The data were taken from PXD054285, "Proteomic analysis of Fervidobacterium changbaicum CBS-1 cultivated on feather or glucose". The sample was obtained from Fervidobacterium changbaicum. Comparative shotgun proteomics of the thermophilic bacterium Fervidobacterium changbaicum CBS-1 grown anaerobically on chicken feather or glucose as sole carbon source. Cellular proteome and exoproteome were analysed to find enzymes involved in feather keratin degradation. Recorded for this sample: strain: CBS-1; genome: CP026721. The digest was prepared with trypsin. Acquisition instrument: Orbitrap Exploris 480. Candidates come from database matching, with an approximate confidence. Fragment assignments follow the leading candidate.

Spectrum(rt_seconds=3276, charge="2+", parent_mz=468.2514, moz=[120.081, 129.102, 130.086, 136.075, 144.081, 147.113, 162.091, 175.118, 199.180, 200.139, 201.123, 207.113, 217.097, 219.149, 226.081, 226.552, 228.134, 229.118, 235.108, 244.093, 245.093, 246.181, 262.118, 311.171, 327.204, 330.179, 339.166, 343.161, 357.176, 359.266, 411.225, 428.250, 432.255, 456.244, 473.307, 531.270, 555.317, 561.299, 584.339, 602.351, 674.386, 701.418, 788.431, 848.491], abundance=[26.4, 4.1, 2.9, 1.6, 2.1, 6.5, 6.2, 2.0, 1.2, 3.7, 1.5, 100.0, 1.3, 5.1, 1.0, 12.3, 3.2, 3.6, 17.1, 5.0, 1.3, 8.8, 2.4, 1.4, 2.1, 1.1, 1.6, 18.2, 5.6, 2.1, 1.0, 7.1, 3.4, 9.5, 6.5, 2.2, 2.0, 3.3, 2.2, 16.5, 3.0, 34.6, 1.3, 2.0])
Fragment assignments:
- 120.081: F immonium
- 175.118: y1
- 245.093: b2-NH3
- 262.118: b2
- 432.255: y4
- 561.299: y5
- 674.386: y6
- 788.431: y7
Sequence: FNIEGISR (0.90)
PTMs: none
Molecular formula: C41H66N12O13
Precursor error: +1.1 ppm
Explained intensity: 12%
Bond coverage: 5 of 7
Protein: RND transporter (CBS1_07255, A0ABX5QSV2)
Position in protein: 323-330
Observed mass: 934.488 Da
Order not shown by the fragments: G5-S7
Apparently also in the isolation window: SFVENIVK (2+), giving y1 147.113, b2 235.108, y2 246.181, y3 359.266, y4 473.307, y5 602.351, y6 701.418, y7 848.491